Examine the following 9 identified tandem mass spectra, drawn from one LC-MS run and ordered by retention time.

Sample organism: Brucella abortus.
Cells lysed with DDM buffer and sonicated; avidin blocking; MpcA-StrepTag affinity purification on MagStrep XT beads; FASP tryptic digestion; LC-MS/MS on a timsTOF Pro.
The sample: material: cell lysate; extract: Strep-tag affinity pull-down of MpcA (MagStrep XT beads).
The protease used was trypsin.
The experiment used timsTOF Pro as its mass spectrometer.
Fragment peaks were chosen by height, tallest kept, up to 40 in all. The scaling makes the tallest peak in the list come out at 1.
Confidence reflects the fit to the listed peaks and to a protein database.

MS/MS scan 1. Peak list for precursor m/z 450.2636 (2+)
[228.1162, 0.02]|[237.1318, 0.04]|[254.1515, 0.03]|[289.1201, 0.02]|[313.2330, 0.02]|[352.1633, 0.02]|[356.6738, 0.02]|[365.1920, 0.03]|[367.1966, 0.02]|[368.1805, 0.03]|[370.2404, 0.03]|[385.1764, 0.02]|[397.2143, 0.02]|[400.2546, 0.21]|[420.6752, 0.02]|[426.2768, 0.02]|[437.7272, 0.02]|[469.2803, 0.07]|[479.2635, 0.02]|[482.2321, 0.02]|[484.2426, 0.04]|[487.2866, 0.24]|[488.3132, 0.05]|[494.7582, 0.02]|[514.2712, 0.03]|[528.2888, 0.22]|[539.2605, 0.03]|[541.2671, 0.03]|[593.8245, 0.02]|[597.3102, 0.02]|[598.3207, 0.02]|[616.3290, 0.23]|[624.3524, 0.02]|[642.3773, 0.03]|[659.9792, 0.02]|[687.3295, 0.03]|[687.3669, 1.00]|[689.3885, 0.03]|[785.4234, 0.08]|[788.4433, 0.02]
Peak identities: 400.2546 = y(4), 487.2866 = y(5), 616.3290 = y(6), 687.3669 = y(7), 469.2803 = y(5)-18, 598.3207 = y(6)-18, 254.1515 = int. PVG
Putative peptide: LVAESPVGK [0.99]

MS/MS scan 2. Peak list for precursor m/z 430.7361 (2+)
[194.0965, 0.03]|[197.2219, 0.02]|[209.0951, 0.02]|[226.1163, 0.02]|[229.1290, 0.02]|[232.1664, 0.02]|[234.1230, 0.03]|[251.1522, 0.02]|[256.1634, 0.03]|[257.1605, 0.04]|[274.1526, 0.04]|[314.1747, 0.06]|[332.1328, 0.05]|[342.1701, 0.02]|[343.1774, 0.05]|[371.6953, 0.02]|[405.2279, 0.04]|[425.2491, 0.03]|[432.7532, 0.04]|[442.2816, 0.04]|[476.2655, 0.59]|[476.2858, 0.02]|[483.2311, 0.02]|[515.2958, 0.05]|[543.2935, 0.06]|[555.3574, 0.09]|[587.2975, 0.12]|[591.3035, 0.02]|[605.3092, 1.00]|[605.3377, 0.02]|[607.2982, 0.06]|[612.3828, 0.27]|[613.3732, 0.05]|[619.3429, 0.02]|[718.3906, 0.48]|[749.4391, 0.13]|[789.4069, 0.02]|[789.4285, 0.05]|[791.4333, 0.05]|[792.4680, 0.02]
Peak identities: 405.2279 = y(3), 476.2655 = y(4), 605.3092 = y(5), 718.3906 = y(6), 789.4285 = y(7), 256.1634 = b(3), 257.1605 = y(2)-17, 587.2975 = y(5)-18
Putative peptide: AALEAMVR [0.99]

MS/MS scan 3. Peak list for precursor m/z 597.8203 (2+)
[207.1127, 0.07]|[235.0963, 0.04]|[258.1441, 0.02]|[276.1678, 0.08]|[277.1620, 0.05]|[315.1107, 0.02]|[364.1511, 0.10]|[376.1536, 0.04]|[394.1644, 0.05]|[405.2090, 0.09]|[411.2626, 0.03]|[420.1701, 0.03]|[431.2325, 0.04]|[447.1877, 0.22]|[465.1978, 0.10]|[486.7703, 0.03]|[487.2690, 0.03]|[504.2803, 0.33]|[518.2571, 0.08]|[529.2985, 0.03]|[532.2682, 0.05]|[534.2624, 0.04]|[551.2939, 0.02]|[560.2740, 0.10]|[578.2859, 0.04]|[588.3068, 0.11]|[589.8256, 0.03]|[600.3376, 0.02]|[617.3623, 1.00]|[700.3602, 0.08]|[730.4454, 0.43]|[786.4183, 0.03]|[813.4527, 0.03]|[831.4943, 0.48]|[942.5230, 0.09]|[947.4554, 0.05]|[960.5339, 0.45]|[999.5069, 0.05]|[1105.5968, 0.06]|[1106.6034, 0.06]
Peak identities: 276.1678 = y(2), 405.2090 = y(3), 504.2803 = y(4), 617.3623 = y(5), 730.4454 = y(6), 831.4943 = y(7), 960.5339 = y(8), 364.1511 = b(3), 465.1978 = b(4), 578.2859 = b(5), 600.3376 = y(5)-17, 942.5230 = y(8)-18, 1105.5968 = y(9)-18, 447.1877 = b(4)-18, 560.2740 = b(5)-18, 207.1127 = a(2), 376.1536 = int. YET-18, 394.1644 = int. YET, 1106.6034 = y(9)-18 isotope
Putative peptide: AYETIIVETR [0.99]

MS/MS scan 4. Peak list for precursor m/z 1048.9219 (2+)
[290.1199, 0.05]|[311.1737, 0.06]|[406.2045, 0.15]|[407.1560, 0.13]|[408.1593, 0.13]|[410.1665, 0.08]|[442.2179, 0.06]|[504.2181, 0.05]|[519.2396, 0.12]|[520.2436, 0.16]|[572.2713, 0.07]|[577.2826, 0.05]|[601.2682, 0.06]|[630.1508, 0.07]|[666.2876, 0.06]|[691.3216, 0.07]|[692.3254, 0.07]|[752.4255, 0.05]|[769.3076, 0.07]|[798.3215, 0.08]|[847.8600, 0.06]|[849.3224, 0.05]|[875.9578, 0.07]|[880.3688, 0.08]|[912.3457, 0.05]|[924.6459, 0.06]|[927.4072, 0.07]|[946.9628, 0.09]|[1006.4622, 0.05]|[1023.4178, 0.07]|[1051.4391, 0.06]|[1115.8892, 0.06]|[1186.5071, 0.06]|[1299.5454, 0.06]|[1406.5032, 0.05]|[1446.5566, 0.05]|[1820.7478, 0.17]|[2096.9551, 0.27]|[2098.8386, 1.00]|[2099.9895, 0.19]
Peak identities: 519.2396 = y(5), 691.3216 = y(7), 1299.5454 = y(12), 1446.5566 = y(13), 407.1560 = b(3), 520.2436 = b(4), 798.3215 = b(6), 912.3457 = b(7), 1406.5032 = b(11), 572.2713 = y(6)-18
Putative peptide: YNELMM(ox)NYSDETADEGAK [0.85]

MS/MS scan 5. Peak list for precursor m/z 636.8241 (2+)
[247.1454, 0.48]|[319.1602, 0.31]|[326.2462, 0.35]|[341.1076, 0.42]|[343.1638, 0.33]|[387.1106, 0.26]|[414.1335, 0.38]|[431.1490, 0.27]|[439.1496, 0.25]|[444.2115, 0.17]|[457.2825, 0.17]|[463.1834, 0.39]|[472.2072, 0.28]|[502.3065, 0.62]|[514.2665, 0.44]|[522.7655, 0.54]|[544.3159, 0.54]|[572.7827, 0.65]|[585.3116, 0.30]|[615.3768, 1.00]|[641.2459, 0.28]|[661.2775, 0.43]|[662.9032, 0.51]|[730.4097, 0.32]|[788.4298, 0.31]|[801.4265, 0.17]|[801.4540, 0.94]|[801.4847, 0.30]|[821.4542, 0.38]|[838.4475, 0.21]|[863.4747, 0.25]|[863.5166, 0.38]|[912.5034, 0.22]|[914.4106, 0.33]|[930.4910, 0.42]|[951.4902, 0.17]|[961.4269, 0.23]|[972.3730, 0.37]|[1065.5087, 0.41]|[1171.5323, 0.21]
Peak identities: 502.3065 = y(4), 615.3768 = y(5), 730.4097 = y(6), 801.4540 = y(7), 930.4910 = y(8), 522.7655 = y(9)^2+, 343.1638 = b(3), 472.2072 = b(4), 514.2665 = y(9)-17^2+, 641.2459 = b(6)-17, 444.2115 = a(4)
Putative peptide: IDNEADLDVLR [0.99]

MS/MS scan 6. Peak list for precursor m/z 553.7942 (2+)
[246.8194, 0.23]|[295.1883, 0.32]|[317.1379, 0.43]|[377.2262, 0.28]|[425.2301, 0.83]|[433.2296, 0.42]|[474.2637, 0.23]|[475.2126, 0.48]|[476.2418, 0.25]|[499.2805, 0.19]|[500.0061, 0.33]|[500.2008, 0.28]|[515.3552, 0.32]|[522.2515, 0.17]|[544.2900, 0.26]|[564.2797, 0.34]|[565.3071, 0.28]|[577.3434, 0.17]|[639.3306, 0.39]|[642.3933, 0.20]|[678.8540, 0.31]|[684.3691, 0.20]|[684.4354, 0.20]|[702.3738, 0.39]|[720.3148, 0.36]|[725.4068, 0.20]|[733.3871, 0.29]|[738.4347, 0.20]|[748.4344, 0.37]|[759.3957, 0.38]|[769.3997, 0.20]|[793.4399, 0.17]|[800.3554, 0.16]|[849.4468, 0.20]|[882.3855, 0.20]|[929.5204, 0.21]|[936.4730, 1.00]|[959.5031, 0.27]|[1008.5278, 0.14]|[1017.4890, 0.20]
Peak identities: 474.2637 = y(4), 702.3738 = y(6), 849.4468 = y(7), 936.4730 = y(8), 684.3691 = y(6)-18
Putative peptide: VASFDIGEIR [0.90]

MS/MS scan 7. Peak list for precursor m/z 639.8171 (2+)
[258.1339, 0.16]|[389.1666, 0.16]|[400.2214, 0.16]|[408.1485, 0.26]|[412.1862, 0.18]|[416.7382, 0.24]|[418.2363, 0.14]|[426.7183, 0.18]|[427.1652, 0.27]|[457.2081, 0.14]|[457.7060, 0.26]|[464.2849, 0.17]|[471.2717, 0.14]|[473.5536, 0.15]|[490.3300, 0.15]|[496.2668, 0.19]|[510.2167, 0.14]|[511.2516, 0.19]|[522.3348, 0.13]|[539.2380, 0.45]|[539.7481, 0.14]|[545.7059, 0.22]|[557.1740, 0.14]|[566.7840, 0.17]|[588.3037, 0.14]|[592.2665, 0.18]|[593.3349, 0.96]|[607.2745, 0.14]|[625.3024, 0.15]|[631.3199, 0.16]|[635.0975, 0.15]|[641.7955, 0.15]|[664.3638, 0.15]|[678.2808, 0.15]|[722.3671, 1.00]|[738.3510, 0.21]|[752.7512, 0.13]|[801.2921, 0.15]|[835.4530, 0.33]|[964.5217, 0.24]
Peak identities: 464.2849 = y(4), 593.3349 = y(5), 722.3671 = y(6), 835.4530 = y(7), 418.2363 = y(7)^2+, 566.7840 = y(10)-17^2+, 539.2380 = b(5)-18
Putative peptide: EGEQIEEFLGK [0.90]

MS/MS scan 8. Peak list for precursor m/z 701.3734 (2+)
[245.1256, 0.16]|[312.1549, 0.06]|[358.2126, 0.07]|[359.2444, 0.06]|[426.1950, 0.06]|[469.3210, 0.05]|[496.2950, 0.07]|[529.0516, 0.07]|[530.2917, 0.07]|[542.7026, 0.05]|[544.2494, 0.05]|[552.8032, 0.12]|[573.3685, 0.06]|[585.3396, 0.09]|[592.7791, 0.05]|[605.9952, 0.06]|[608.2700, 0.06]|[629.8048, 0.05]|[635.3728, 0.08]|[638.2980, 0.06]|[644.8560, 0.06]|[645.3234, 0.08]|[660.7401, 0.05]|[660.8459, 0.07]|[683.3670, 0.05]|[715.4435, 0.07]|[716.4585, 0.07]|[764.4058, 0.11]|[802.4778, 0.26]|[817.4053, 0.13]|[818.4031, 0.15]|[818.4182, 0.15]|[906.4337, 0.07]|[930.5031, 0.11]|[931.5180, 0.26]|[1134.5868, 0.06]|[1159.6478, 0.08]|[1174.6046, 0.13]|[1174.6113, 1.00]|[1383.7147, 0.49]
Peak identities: 359.2444 = y(3), 573.3685 = y(5), 715.4435 = y(7), 802.4778 = y(8), 931.5180 = y(9), 1159.6478 = y(11)
Putative peptide: QNDIESAATILAR [0.99]

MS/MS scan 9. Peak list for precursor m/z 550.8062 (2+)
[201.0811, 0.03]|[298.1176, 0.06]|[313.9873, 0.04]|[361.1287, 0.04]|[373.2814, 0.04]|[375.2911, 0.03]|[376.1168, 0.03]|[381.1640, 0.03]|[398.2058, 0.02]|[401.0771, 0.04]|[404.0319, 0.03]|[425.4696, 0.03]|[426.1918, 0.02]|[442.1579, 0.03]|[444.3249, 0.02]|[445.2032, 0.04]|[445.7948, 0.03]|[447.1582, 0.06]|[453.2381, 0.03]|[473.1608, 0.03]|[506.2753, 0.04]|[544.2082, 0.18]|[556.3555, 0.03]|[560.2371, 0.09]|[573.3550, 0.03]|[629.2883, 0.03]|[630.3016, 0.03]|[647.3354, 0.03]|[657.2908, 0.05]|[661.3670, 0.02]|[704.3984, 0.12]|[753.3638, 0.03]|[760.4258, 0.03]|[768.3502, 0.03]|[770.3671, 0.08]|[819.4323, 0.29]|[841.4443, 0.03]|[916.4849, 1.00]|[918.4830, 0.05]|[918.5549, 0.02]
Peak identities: 373.2814 = y(3), 444.3249 = y(4), 573.3550 = y(5), 704.3984 = y(6), 819.4323 = y(7), 916.4849 = y(8), 657.2908 = b(6), 506.2753 = y(9)-18^2+, 376.1168 = int. DME, 447.1582 = int. DMEA, 544.2082 = int. PDMEA
Putative peptide: ALPDMEAILK [0.99]